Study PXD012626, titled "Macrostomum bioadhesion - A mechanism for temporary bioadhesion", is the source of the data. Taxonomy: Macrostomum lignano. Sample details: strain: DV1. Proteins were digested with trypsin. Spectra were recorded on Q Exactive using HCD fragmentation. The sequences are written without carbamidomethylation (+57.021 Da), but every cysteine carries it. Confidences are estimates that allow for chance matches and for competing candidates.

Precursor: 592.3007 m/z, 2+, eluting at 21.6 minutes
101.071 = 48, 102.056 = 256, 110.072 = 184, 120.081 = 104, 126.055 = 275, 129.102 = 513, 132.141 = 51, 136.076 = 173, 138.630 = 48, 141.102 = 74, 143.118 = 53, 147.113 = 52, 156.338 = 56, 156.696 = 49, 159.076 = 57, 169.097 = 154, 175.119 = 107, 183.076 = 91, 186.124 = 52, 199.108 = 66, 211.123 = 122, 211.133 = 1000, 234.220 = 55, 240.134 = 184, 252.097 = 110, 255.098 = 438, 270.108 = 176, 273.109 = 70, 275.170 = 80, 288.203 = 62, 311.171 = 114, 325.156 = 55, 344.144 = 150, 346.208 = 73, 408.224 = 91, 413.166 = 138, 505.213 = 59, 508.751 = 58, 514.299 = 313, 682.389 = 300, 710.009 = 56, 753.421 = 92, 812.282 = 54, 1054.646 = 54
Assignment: (ac)-TEASAPAPAAAGK
Est. probability: 99%
Monoisotopic mass: 1182.5881 Da
Precursor error: -1.0 ppm
Explained intensity: 46%
Backbone bonds with an ion: 8 of 12
Measured neutral mass: 1182.587 Da
Order not shown by the fragments: T1-E2, P6-A7, P8-A9, A11-G12
Marked peaks:
| m/z | ion |
|---|---|
| 102.056 | imm. E |
| 129.102 | y1-H2O+ |
| 147.113 | y1+ |
| 186.124 | y2-H2O+ |
| 240.134 | internal APA |
| 255.098 | b2-H2O+ |
| 273.109 | b2+ |
| 275.170 | y3+ |
| 311.171 | internal APAA |
| 344.144 | b3+ |
| 346.208 | y4+ |
| 408.224 | internal PAPAA |
| 413.166 | b4-H2O+ |
| 514.299 | y6+ |
| 682.389 | y8+ |
| 753.421 | y9+ |